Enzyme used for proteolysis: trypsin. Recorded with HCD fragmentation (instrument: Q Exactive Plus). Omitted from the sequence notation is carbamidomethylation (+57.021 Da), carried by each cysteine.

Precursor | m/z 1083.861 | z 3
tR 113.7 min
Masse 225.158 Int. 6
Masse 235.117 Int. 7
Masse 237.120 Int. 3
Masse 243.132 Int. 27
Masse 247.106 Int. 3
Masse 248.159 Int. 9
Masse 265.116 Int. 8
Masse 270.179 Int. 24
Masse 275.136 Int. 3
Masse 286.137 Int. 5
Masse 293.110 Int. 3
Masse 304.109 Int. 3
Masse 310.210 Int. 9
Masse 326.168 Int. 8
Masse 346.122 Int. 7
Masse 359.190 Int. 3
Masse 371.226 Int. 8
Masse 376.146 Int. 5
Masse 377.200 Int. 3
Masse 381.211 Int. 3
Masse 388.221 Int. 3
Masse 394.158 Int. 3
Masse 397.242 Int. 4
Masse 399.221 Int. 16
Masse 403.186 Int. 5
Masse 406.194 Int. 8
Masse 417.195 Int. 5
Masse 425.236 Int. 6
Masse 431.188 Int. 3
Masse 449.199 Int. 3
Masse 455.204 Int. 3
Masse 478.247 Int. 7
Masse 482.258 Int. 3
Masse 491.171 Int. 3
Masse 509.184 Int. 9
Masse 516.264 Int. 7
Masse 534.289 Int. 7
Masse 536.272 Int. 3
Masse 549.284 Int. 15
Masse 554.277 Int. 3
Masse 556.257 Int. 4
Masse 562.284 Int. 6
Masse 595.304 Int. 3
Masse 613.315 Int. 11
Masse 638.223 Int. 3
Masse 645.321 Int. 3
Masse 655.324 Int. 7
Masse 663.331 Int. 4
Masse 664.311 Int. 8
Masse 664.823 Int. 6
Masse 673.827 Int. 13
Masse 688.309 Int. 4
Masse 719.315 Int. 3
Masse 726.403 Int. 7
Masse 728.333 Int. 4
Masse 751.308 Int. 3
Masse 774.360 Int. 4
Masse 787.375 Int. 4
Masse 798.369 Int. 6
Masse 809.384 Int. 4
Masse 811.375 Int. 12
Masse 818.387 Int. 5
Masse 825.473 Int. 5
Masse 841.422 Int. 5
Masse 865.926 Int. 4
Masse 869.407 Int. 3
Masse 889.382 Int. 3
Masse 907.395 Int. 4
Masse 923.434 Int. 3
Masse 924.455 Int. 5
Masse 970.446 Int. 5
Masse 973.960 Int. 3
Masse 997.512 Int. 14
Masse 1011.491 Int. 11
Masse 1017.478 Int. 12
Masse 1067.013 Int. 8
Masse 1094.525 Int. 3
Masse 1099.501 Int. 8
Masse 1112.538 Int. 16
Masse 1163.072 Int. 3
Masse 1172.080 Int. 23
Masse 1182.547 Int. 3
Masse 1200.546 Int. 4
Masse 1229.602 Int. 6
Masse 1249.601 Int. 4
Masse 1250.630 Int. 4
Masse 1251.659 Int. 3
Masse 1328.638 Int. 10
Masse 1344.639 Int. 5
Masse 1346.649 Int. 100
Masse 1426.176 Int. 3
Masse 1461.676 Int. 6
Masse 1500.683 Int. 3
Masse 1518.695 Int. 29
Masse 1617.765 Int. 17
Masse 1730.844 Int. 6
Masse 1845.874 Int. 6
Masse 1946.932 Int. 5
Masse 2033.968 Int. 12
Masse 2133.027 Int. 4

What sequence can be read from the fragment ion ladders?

The precursor ion at m/z 1083.861 carries charge 3+, so its neutral mass is 3248.561 Da.

We read the y series from the C-terminus, starting from water plus a proton (19.018):
y2 248.159: +229.141 = a gap that fits K + T (order open)
y3 377.200: +129.041 = E
y4 478.247: +101.047 = T
y5 549.284: +71.037 = A
y6 664.311: +115.027 = D
y7 811.375: +147.064 = F
y8 924.455: +113.080 = L/I
y9 1011.491: +87.036 = S
y10 1112.538: +101.047 = T
y11 1249.601: +137.063 = H
y12 1346.649: +97.048 = P
y13 1461.676: +115.027 = a mass that would fit D
y14 1518.695: +57.019 = G
y15 1617.765: +99.070 = V
y16 1730.844: +113.079 = L/I
y17 1845.874: +115.030 = D
y18 1946.932: +101.058 = T
y19 2033.968: +87.036 = S
y20 2133.027: +99.059 = V
Subtract the last y ion from the whole peptide (MH+): 1116.54 = a gap (residues unknown)

b ladder, starting at 1.007 for a proton, read from the N-terminus:
b ion 270.179: +269.172 = a gap that fits L/I + R (order open)
b ion 399.221: +129.042 = E
b ion 562.284: +163.063 = Y
b ion 663.331: +101.047 = T
b ion 907.395: +244.064 = a gap that fits D + E (order open)

The complement of y 2133.027 lies 210.15 from b 907.395: a gap that fits L/I + P (order open)

From these steps alone: (269.172 Da)EYT(244.064 Da)(210.15 Da)VSTDLVG(115.027 Da)PHTSLFDATE(229.141 Da). Any L could be I.

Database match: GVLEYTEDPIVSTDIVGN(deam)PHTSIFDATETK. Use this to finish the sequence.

269.172 = GVL (calculated 269.174)
244.064 = ED (calculated 244.070)
210.15 = PI (calculated 210.137)
115.027 = N(deam) (calculated 115.027)
229.141 = TK (calculated 229.143)
Its calculated mass is 3248.561 Da, and the precursor gives 3248.561.

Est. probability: 0.99
Fragment matches: 235.117 PH internal | 237.120 YT-CO internal | 243.132 LE internal | 247.106 YT-H2O internal | 248.159 y2+ | 265.116 YT internal | 270.179 b3+ | 293.110 EY internal | 304.109 STD internal | 310.210 PIV internal | 326.168 DPI internal | 346.122 TED internal | 359.190 y3-H2O+ | 371.226 a4+ | 376.146 EYT-H2O internal | 377.200 y3+ | 381.211 b4-H2O+ | 394.158 EYT internal | 397.242 PIVS internal | 399.221 b4+ | 406.194 y7++ | 417.195 STDI internal | 425.236 DPIV internal | 478.247 y4+ | 509.184 YTED internal | 534.289 a5+ | 549.284 y5+ | 562.284 b5+ | 613.315 PIVSTD internal | 645.321 b6-H2O+ | 663.331 b6+ | 664.311 y6+ | 664.823 y12-H2O++ | 673.827 y12++ | 774.360 b7-H2O+ | 809.384 y15++ | 811.375 y7+ | 865.926 y16++ | 889.382 b8-H2O+ | 907.395 b8+ | 923.434 y17++ | 924.455 y8+ | 973.960 y18++ | 1011.491 y9+ | 1017.478 y19++ | 1067.013 y20++ | 1094.525 y10-H2O+ | 1112.538 y10+ | 1163.072 y22-H2O++ | 1172.080 y22++ | 1229.602 y23++ | 1249.601 y11+ | 1328.638 y12-H2O+ | 1344.639 y25++ | 1346.649 y12+ | 1426.176 y26++ | 1461.676 y13+ | 1500.683 y14-H2O+ | 1518.695 y14+ | 1617.765 y15+ | 1730.844 y16+ | 1845.874 y17+ | 1946.932 y18+ | 2033.968 y19+ | 2133.027 y20+